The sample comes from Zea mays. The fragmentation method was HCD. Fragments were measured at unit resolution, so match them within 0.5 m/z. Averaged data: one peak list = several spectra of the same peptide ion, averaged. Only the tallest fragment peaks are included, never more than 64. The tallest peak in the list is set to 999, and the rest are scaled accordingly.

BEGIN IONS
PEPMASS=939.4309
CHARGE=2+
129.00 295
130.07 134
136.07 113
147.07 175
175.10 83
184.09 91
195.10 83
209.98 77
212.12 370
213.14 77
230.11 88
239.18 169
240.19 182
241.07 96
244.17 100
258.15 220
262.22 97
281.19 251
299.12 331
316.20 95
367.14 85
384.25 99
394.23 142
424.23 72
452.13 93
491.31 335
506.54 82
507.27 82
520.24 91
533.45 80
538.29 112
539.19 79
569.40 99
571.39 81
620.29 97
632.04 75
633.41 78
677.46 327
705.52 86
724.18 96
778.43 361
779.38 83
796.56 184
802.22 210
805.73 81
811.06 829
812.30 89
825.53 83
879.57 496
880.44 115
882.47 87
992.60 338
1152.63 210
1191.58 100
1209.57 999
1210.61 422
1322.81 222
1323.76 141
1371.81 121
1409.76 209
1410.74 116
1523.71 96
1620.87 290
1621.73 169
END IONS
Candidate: EQPNSLGC(+57.02)LTTGETQDK (99%)
Chemical formula: C75H124N22O32S; Calculated mass: 1876.8473 Da; Explained intensity: 62%; Cleavages seen: 14 of 16
Identified fragments:
147.07,y1
230.11,a2
240.19,b2-H2O
244.17,y2-H2O
258.15,b2
262.22,y2
452.13,b4-NH3
491.31,y4
538.29,b5-H2O
620.29,y5
677.46,y6
705.52,y13^2
778.43,y7
779.38,y7+i
811.06,y15^2
879.57,y8
880.44,y8+i
992.60,y9
1152.63,y10
1191.58,y11-H2O
1209.57,y11
1210.61,y11+i
1322.81,y12
1323.76,y12+i
1409.76,y13
1410.74,y13+i
1523.71,y14
1620.87,y15
1621.73,y15+i